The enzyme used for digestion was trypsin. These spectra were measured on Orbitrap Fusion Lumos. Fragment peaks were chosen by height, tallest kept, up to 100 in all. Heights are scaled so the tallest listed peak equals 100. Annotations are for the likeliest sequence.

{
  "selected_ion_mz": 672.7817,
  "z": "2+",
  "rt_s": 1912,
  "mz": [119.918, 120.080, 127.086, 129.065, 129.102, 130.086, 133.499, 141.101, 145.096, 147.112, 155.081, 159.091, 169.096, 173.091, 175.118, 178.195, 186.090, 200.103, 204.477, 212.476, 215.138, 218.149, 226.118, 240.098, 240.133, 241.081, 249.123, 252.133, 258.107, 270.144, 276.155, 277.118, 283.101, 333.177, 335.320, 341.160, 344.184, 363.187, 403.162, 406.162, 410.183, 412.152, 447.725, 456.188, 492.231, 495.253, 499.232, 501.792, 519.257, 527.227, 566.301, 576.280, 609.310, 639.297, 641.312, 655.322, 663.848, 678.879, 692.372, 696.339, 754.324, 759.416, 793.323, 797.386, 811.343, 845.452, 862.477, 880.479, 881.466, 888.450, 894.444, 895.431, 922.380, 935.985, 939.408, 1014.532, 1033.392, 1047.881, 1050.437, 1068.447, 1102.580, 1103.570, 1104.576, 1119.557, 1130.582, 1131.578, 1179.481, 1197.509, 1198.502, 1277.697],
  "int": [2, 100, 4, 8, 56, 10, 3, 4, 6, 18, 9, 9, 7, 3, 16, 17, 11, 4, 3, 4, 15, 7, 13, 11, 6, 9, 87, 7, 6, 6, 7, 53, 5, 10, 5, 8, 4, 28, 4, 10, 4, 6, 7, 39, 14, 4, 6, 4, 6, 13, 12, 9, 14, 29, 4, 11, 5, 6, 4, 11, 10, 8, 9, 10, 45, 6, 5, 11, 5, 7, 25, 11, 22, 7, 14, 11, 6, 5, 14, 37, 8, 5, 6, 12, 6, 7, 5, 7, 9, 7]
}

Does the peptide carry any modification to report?
None.

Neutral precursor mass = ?
Applying (m/z − 1.00728) × 2 yields 1343.549 Da.

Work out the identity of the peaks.
y1 +K 147.112, y2 +E 276.155, y3 +S 363.187, y4 +E 492.231, y5 +F 639.297, y6 +D 754.324, y7 +G 811.343, y8 +Q 939.408, y9 +E 1068.447, b2 +FE 277.118, b3 +E 406.162, y1-H2O 129.102, y1-NH3 130.086, y8-NH3 922.380, y9-H2O 1050.437, y10-H2O 1179.481, a2 249.123, internal EQ-H2O 240.098, internal EQ 258.107, imm. F 120.080

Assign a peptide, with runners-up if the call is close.
FEEQGDFESEK
Certainty: 99%
Competing matches: none